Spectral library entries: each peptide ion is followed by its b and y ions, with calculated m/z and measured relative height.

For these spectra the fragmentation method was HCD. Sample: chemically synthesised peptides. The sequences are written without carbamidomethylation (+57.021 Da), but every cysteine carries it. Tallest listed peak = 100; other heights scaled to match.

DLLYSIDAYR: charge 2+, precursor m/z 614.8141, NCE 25
175.119	2	y1
229.118	73	b2
319.169	1	y5++
338.182	2	y2
342.202	48	b3
362.685	1	y6++
409.219	6	y3
444.217	3	y7++
500.759	9	y8++
505.266	6	b4
524.246	15	y4
557.301	1	y9++
592.298	3	b5
637.330	16	y5
724.362	74	y6
887.426	100	y7
1000.510	29	y8

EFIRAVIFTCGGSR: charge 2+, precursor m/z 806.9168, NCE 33
175.119	51	y1
277.118	45	b2
376.194	19	y4
546.303	30	b4
637.272	23	y6
742.396	100	y13++
784.341	35	y7
829.493	18	b7
897.425	60	y8
976.561	16	b8
996.493	39	y9
1067.530	61	y10
1077.609	25	b9

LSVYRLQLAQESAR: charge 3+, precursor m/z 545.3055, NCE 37
175.119	17	y1
201.123	12	b2
246.156	3	y2
333.188	14	y3
430.753	1	b7++
462.231	10	y4
586.331	6	y10++
586.843	3	b10++
590.289	18	y5
619.356	4	b5
661.326	22	y6
667.862	36	y11++
717.397	59	y12++
732.440	2	b6
760.913	100	y13++
774.410	13	y7
860.499	11	b7
902.469	9	y8
973.583	2	b8
1015.553	11	y9

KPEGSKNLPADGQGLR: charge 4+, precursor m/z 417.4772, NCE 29
144.605	1	y2++
173.116	2	y3++
175.119	25	y1
226.155	8	b2
237.145	2	y4++
265.656	1	y5++
288.203	12	y2
314.177	1	b6++
317.847	1	b9+++
323.169	1	y6++
345.224	100	y3
355.198	4	b3
358.688	1	y7++
371.198	5	b7++
379.868	1	b11+++
412.219	2	b4
419.230	30	y12+++
427.740	79	b8++
438.237	1	y13+++
463.756	1	y9++
473.283	14	y4
476.267	12	b9++
481.251	1	y14+++
499.251	5	b5
511.785	26	b10++
530.305	19	y5
569.299	18	b11++
597.809	24	b12++
627.346	12	b6
645.331	15	y6
661.839	1	b13++
716.369	3	y7
721.373	1	y14++
741.389	2	b7
813.421	1	y8
854.473	8	b8
926.505	1	y9

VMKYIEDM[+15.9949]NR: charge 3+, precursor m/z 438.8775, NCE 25
175.119	13	y1
218.602	2	y3++
231.116	7	b2
261.641	2	b4++
276.116	3	y4++
289.162	7	y2
436.197	18	y3
478.711	2	y7++
522.274	5	b4
542.758	68	y8++
551.224	34	y4
608.278	100	y9++
635.359	6	b5
680.267	30	y5
793.351	17	y6
956.414	40	y7

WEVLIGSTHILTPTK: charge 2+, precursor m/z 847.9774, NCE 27
147.113	3	y1
248.160	1	y2
316.129	52	b2
345.213	37	y3
415.198	53	b3
446.261	19	y4
527.798	2	y10++
528.282	38	b4
559.345	7	y5
584.340	7	y11++
640.882	14	y12++
641.366	18	b5
672.429	6	y6
690.417	32	y13++
698.387	4	b6
754.938	6	y14++
809.488	8	y7
910.536	7	y8
997.568	16	y9
1023.526	3	b9
1054.589	100	y10
1136.610	7	b10
1167.673	48	y11
1249.694	11	b11
1280.757	24	y12
1350.742	12	b12
1379.826	12	y13
1508.868	1	y14
1548.842	1	b14

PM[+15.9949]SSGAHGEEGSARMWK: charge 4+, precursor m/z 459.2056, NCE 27
147.113	37	y1
245.095	43	b2
342.642	27	b7++
418.216	22	y7++
429.868	56	y11+++
457.530	6	b14+++
482.737	5	y8++
500.195	7	b10++
501.210	20	b15+++
501.565	16	y14+++
530.576	77	y15+++
547.218	20	b6
563.237	33	b16+++
575.769	100	y10++
579.587	52	y16+++
644.299	20	y11++
708.328	19	y13++
751.312	15	b15++
751.844	15	y14++
795.360	15	y15++
835.424	15	y7

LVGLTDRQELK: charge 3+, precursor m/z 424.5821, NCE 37
147.113	100	y1
213.160	16	b2
260.197	38	y2
445.241	16	y7++
530.293	76	y9++
579.828	16	y10++
673.399	16	y5
788.426	14	y6
889.474	54	y7
1059.579	25	y9

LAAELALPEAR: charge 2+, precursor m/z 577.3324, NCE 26
175.119	38	y1
185.128	73	b2
246.156	7	y2
256.166	29	b3
385.208	41	b4
472.251	90	y4
498.292	30	b5
569.329	33	b6
585.336	72	y5
656.373	100	y6
769.457	43	y7
898.499	15	y8
969.536	29	y9